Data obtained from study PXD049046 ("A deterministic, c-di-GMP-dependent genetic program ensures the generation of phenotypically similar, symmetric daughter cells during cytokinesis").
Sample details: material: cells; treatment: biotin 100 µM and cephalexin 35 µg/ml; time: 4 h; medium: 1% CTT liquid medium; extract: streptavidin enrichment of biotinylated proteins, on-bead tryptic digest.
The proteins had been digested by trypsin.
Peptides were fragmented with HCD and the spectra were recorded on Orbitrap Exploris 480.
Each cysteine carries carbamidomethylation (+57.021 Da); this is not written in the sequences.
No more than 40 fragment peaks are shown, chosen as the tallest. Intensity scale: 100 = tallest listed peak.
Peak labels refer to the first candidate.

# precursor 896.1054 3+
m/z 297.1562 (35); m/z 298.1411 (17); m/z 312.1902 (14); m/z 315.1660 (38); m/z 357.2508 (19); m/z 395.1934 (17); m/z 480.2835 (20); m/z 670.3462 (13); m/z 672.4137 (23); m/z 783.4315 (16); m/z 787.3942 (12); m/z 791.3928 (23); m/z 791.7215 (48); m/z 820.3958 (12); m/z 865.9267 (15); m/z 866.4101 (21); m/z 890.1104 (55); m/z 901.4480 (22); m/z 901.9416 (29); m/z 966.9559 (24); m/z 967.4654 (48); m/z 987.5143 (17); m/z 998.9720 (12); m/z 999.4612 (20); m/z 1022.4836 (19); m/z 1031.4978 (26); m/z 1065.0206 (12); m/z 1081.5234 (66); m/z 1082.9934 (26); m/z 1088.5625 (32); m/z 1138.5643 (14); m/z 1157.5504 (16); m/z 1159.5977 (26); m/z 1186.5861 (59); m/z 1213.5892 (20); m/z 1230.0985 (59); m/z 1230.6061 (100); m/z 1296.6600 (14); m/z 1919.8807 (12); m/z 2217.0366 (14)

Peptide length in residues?
25 residues in total.

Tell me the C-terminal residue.
That is lysine (K).

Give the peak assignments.
1230.6061 -> y23++ isotope, 1081.5234 -> y20++, 1230.0985 -> y23++, 1186.5861 -> y22++, 890.1104 -> precursor-H2O+++, 791.7215 -> y22+++ isotope, 967.4654 -> y18++ isotope, 315.1660 -> b3, 297.1562 -> b3-H2O, 1088.5625 -> y10, 901.9416 -> y17++ isotope, 1159.5977 -> y11, 966.9559 -> y18++, 791.3928 -> y22+++, 672.4137 -> y6, 901.4480 -> y17++, 999.4612 -> b19-NH3++, 1213.5892 -> b23-NH3++, 1022.4836 -> y19-NH3++, 357.2508 -> y3, 395.1934 -> b4-NH3, 298.1411 -> b3-NH3, 987.5143 -> y9, 783.4315 -> y7-H2O, 865.9267 -> y16++, 312.1902 -> internal PIT, 1296.6600 -> y12, 998.9720 -> b19-H2O++

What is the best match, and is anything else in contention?
QVSPITQMAGTFEHATGEEPFALPK (90%)